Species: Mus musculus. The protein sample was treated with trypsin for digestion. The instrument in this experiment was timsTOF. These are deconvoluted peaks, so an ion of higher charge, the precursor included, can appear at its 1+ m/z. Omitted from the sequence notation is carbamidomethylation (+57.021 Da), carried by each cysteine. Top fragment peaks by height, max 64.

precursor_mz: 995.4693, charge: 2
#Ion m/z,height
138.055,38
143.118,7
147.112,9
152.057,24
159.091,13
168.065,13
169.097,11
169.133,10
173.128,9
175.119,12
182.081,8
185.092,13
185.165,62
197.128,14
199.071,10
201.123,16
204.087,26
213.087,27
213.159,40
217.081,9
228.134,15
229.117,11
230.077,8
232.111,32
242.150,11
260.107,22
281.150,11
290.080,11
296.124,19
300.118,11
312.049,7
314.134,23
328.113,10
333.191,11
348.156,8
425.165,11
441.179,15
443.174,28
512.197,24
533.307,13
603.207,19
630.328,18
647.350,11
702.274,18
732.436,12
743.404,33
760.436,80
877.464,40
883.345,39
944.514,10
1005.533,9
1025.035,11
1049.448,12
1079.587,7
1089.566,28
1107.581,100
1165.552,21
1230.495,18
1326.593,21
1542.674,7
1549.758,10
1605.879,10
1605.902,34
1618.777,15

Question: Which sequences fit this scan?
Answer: KYQLNLPSYPDTECVY
Match probability: 99%

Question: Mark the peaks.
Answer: 182.081 -> y1, 281.150 -> y2, 441.179 -> y3, 883.345 -> y7, 1230.495 -> y10, 533.307 -> b4, 647.350 -> b5, 760.436 -> b6, 944.514 -> b8, 1107.581 -> b9, 1549.758 -> b13, 630.328 -> b5-NH3, 743.404 -> b6-NH3, 1089.566 -> b9-H2O, 732.436 -> a6, 1079.587 -> a9, 296.124 -> internal PDT-H2O, 314.134 -> internal PDT, 348.156 -> internal PSY, 443.174 -> internal PDTE, 603.207 -> internal PDTEC, 702.274 -> internal PDTECV

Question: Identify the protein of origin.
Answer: NAD(P)H-hydrate epimerase (Naxe, Q8K4Z3), residues 264 to 279.

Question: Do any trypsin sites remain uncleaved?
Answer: 1, namely after K1.